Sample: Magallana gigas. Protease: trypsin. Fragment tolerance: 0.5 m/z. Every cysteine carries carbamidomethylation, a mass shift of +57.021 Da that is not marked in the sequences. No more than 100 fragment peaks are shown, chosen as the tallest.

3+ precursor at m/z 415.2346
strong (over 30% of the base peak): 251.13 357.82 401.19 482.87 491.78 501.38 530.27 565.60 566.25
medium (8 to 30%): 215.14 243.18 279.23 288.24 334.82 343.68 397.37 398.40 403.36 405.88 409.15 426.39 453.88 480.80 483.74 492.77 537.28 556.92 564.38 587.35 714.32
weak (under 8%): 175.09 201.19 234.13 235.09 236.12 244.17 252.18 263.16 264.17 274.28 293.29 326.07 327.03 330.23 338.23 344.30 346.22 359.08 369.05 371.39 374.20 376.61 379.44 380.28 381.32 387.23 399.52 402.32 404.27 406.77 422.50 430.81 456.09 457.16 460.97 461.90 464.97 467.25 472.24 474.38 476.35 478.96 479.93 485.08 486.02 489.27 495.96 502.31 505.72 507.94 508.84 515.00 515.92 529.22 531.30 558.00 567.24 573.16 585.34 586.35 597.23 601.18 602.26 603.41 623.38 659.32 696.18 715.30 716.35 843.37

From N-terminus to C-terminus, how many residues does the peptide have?
It has 10 residues.

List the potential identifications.
1. LEKDVEEILR (0.99)

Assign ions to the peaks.
501.38 = y8^2, 565.60 = y9^2, 530.27 = y4, 357.82 = b6^2, 401.19 = y3, 409.15 = prec-18^3, 556.92 = y9-18^2, 288.24 = y2, 714.32 = b6, 243.18 = b2, 215.14 = a2, 334.82 = y8^3, 402.32 = y3 isotope, 715.30 = b6 isotope, 175.09 = y1, 531.30 = y4 isotope, 843.37 = b7, 585.34 = b5, 659.32 = y5, 586.35 = b5 isotope

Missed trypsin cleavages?
Cleavage did not occur after K3; the total is 1.